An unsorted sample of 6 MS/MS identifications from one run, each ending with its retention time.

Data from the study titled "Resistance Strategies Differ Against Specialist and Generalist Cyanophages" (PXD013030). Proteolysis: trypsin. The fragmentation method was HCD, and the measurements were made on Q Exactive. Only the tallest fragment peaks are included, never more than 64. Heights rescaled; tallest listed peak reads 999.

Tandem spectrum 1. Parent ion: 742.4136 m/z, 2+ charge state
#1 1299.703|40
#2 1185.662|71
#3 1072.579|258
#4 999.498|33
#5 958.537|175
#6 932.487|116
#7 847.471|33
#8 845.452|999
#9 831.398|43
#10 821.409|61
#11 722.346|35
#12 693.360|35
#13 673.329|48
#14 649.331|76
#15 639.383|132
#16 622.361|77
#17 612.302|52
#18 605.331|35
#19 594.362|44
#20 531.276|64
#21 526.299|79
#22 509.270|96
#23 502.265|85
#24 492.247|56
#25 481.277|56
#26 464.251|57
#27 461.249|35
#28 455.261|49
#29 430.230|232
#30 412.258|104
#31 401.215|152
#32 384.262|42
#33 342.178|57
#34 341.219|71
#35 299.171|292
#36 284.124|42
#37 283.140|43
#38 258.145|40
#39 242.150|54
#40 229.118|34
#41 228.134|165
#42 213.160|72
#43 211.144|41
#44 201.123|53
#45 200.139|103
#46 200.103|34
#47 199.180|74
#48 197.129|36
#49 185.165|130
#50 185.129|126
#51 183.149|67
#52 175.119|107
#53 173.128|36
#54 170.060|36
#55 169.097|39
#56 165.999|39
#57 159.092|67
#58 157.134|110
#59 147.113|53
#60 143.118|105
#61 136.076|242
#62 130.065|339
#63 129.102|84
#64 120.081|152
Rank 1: ALNLNLPVFTPER (99%)
Peak identities: imm. F (120.081), a2 (157.134), y1 (175.119), internal LP-CO (183.149), b2 (185.129), internal PV (197.129), internal LN-CO (200.139), internal LP (211.144), internal LN (228.134), b3 (299.171), internal LNL (341.219), internal NLN (342.178), a4 (384.262), y3 (401.215), b4 (412.258), internal LNLN (455.261), y4 (502.265), b5-NH3 (509.270), b5 (526.299), b6-NH3 (622.361), b6 (639.383), y5 (649.331), y7 (845.452), y8 (958.537), y9 (1072.579), y10 (1185.662), y11 (1299.703)
RT (min): 193.4

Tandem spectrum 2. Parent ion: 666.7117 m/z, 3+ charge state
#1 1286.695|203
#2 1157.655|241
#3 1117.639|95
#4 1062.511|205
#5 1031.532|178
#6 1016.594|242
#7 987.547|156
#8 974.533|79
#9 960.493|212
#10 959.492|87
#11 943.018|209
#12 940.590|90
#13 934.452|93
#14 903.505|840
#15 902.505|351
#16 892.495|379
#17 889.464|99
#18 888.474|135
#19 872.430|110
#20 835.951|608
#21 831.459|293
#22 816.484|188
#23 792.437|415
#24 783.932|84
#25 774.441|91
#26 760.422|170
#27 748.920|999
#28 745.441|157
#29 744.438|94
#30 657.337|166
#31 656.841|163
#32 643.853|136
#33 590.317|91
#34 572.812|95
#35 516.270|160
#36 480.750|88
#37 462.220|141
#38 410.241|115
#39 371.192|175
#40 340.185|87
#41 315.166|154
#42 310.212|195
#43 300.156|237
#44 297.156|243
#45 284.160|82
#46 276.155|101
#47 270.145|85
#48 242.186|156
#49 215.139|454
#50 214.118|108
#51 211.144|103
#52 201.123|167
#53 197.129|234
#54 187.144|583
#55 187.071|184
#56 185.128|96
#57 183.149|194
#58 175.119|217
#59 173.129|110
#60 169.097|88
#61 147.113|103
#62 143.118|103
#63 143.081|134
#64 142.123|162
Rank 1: ITISSPIEGLNLGLKGEEK (99%)
Peak identities: y1 (147.113), internal IS-CO (173.129), internal PI-CO (183.149), internal EG (187.071), a2 (187.144), b2-H2O (197.129), internal IS (201.123), internal PI (211.144), b2 (215.139), internal LK (242.186), y2 (276.155), internal KGE-H2O (297.156), internal IEG (300.156), b3-H2O (310.212), internal KGE (315.166), internal PIE (340.185), y4 (462.220), y5 (590.317), y12++ (643.853), y14++ (748.920), y7 (760.422), y15++ (792.437), y16++ (835.951), y17++ (892.495), y18++ (943.018), y9 (987.547), y11 (1157.655), y12 (1286.695)
RT (min): 176.5

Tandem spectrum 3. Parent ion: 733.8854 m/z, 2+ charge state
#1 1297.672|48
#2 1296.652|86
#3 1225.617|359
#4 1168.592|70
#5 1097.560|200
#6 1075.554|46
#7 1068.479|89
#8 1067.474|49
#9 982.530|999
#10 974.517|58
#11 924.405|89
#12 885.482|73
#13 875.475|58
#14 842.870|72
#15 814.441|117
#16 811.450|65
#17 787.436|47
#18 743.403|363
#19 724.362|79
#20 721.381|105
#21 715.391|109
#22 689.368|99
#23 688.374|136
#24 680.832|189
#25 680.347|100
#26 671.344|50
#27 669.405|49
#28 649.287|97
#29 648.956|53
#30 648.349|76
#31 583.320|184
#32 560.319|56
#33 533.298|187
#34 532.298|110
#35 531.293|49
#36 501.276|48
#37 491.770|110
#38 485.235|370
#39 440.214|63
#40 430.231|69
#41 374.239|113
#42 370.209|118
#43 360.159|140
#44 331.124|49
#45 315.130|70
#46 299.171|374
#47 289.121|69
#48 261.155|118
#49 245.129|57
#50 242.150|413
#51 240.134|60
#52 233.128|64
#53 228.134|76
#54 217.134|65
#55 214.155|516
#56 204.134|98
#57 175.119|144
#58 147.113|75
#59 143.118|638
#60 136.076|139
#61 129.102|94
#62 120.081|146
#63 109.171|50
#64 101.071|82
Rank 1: [Carbamidomethyl]-LAGADPAAPAEAVTR (85%); none of these (15%)
Peak identities: a1 (143.118), y1 (175.119), a2 (214.155), internal PAA (240.134), b2 (242.150), b3 (299.171), internal AGAD (315.130), b4 (370.209), b5 (485.235), y10++ (491.770), b8 (724.362), y7 (743.403), y8 (814.441), y9 (885.482), y10 (982.530), y11 (1097.560), y12 (1168.592), y13 (1225.617), y14 (1296.652)
RT (min): 98.8

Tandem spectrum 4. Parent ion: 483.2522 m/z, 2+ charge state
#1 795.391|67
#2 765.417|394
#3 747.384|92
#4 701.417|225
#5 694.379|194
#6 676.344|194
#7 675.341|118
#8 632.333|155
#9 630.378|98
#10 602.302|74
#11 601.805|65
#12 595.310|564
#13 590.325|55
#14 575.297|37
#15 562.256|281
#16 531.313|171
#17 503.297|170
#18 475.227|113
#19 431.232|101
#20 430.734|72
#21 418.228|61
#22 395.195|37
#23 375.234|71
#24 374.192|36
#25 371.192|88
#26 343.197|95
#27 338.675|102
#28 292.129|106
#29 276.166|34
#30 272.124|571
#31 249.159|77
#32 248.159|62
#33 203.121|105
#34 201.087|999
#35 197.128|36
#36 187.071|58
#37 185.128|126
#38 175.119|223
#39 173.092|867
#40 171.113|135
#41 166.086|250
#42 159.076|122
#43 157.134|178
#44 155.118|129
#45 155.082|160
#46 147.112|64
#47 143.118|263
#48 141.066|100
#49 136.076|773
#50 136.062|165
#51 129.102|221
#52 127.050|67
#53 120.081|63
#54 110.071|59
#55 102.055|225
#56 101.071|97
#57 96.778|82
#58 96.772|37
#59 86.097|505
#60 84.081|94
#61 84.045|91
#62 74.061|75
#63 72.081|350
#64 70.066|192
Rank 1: AEAVLSM[Oxidation]TK (99%)
Peak identities: imm. V (72.081), imm. T (74.061), imm. E-H2O (84.045), imm. K-NH3 (84.081), imm. L/I (86.097), imm. E (102.055), y1-H2O (129.102), internal AV-CO (143.118), y1 (147.112), internal AV (171.113), a2 (173.092), b2 (201.087), y2 (248.159), b3 (272.124), a4 (343.197), b4 (371.192), y3 (395.195), y4-CH4SO (418.228), y5-CH4SO (531.313), y5 (595.310), y6-CH4SO (630.378), y6 (694.379), y7-CH4SO (701.417), y7 (765.417)
RT (min): 56.2

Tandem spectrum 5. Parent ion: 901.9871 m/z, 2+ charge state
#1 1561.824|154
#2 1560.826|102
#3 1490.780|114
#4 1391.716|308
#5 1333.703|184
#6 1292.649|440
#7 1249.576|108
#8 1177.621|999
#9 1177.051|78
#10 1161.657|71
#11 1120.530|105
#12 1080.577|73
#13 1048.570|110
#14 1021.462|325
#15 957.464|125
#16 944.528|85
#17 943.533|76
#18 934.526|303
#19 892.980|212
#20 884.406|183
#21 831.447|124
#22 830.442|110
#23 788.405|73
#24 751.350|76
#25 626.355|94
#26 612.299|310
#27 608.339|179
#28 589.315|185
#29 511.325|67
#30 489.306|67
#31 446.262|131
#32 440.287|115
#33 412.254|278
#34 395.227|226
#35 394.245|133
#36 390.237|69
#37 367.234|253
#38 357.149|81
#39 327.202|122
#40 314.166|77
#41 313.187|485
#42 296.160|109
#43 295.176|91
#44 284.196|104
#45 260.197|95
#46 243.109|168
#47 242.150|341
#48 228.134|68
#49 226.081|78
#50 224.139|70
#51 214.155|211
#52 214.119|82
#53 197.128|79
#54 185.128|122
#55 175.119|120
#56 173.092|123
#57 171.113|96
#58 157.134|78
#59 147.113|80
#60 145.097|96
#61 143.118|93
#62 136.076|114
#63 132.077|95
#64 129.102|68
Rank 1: QLAVVDPGSFSNVVATAK (98%)
Peak identities: y1-H2O (129.102), internal AV-CO (143.118), internal AT-CO (145.097), y1 (147.113), internal LA-CO (157.134), internal AV (171.113), internal AT (173.092), internal LA (185.128), internal NV (214.119), a2 (214.155), b2-H2O (224.139), b2 (242.150), internal LAV (284.196), b3-H2O (295.176), b3-NH3 (296.160), b3 (313.187), y4 (390.237), b4-H2O (394.245), b4-NH3 (395.227), b4 (412.254), y5 (489.306), b5 (511.325), y12++ (589.315), b6-H2O (608.339), b6 (626.355), prec-H2O++ (892.980), y11 (1080.577), y12 (1177.621), y13 (1292.649), y14 (1391.716), y15 (1490.780), y16 (1561.824)
RT (min): 169.6

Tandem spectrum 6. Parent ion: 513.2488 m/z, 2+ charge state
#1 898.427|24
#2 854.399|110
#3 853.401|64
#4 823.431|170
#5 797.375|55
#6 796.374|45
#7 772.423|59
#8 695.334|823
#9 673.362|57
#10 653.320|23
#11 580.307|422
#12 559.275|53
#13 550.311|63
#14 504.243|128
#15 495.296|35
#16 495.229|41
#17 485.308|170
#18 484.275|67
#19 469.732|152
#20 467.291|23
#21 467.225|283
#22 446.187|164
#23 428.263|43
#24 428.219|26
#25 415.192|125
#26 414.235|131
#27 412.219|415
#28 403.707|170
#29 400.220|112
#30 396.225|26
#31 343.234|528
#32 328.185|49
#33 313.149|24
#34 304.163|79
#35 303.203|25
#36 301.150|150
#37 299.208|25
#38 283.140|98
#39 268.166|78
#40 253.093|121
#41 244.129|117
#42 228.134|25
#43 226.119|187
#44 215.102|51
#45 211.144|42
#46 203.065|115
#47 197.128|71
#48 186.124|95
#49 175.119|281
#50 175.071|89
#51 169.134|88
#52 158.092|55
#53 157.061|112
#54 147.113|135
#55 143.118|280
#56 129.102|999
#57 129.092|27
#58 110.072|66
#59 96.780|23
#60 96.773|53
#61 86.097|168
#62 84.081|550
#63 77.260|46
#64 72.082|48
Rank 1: SDKDLYER (99%)
Peak identities: imm. K-NH3 (84.081), imm. L/I (86.097), y1-NH3 (158.092), a2 (175.071), y1 (175.119), b2 (203.065), y2 (304.163), b3-H2O (313.149), y6-NH3++ (403.707), y6++ (412.219), b4 (446.187), y3 (467.225), y7++ (469.732), prec-H2O++ (504.243), b5 (559.275), y4 (580.307), y5 (695.334), y6 (823.431)
RT (min): 50.6